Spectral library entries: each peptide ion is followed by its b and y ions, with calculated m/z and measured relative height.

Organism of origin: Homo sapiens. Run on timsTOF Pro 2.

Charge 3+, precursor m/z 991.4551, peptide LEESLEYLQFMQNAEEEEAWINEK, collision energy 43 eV
459.209/541 <b4>
572.293/458 <b5>
689.362/664 <y5>
701.335/876 <b6>
864.399/625 <b7>
889.441/594 <y7>
1018.484/673 <y8>
1054.983/48 <y17++>
1147.527/999 <y9>
1461.649/211 <y12>

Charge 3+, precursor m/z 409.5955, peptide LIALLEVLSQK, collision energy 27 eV
227.175/774 <b2>
275.171/930 <y2>
298.213/980 <b3>
362.203/999 <y3>
411.297/487 <b4>
475.287/575 <y4>
557.348/724 <y10++>
574.356/643 <y5>
703.398/412 <y6>
752.492/256 <b7>
816.483/487 <y7>
929.567/437 <y8>
1000.604/674 <y9>

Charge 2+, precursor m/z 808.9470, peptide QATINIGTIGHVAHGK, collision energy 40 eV
341.193/209 <y3>
412.230/510 <y4>
414.235/678 <b4>
511.299/570 <y5>
528.278/473 <b5>
641.362/437 <b6>
648.358/385 <y6>
705.379/999 <y7>
799.431/393 <b8>
818.463/570 <y8>
919.511/493 <y9>
976.532/341 <y10>
1089.616/518 <y11>
1203.659/309 <y12>
1316.743/413 <y13>

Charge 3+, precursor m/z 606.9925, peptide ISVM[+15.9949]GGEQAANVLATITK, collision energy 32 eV
361.245/704 <y3>
373.245/981 <y7++>
447.227/123 <b4>
462.292/735 <y4>
533.329/453 <y5>
561.270/453 <b6>
646.413/999 <y6>
690.313/757 <b7>
745.482/616 <y7>
818.371/361 <b8>
859.525/418 <y8>
889.408/533 <b9>
930.562/484 <y9>
960.445/431 <b10>
1001.599/348 <y10>
1074.488/334 <b11>

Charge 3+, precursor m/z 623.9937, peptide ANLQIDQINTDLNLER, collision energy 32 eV
299.171/583 <b3>
304.162/552 <y2>
430.727/804 <y7++>
531.289/731 <y4>
540.314/615 <b5>
644.373/999 <y5>
655.341/200 <b6>
860.447/526 <y7>
974.490/347 <y8>

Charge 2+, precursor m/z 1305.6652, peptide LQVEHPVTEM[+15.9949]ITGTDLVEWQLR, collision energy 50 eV
607.320/999 <b5>
731.383/772 <y5>
803.441/739 <b7>
904.489/756 <b8>
1293.651/705 <b11>